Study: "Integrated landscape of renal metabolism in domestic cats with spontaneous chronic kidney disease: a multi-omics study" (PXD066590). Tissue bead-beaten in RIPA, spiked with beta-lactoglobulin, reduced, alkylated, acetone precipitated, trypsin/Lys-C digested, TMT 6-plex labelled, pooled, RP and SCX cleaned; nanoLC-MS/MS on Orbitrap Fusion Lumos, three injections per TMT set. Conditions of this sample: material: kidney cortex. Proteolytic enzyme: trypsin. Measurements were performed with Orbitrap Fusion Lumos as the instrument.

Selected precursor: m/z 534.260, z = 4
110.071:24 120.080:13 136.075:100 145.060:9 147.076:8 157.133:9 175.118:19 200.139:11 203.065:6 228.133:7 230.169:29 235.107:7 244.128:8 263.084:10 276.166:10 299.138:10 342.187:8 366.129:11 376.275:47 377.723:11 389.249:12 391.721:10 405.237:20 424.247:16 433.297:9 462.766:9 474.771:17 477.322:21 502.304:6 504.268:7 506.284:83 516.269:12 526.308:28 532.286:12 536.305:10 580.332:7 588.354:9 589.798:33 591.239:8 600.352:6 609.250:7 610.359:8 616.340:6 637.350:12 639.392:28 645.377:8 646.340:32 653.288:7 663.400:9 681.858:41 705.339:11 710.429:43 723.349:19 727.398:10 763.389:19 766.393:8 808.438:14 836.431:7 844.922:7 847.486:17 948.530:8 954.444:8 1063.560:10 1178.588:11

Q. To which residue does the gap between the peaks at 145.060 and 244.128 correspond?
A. A gap of 99.068 fits valine (V), residue mass 99.068.

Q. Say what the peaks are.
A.
y1 +R 175.118
y2 +T 276.166
y3 +I 389.249
y4 +H 526.308
y5 +L 639.392
y6 +A 710.429
y7 +H 847.486
y7^2+ 424.247
y8 +T 948.530
y8^2+ 474.771
y9 +D 1063.560
y9^2+ 532.286
y10 +D 1178.588
y10^2+ 589.798
y11^2+ +L 646.340
y12^2+ +A 681.858
y13^2+ +Y 763.389
y14^2+ +Y 844.922
b2 +SG 145.060
b3 +V 244.128
b6 +SDY 609.250
b6-H2O 591.239
internal-SD 203.065
internal-YA 235.107
internal-SDY 366.129
imm H 110.071
imm Y 136.075

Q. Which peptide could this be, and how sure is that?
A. SGVSDYYALDDTHALHITR (prob. 0.99)

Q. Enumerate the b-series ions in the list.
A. b2, b3 and b6.

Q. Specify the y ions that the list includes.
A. y1, y2, y3, y4, y5, y6, y7, y8, y9, y10, y11, y12, y13 and y14.

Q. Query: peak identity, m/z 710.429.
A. The m/z 710.429 peak is y6, meaning the last 6 residues (ALHITR), charge 1+.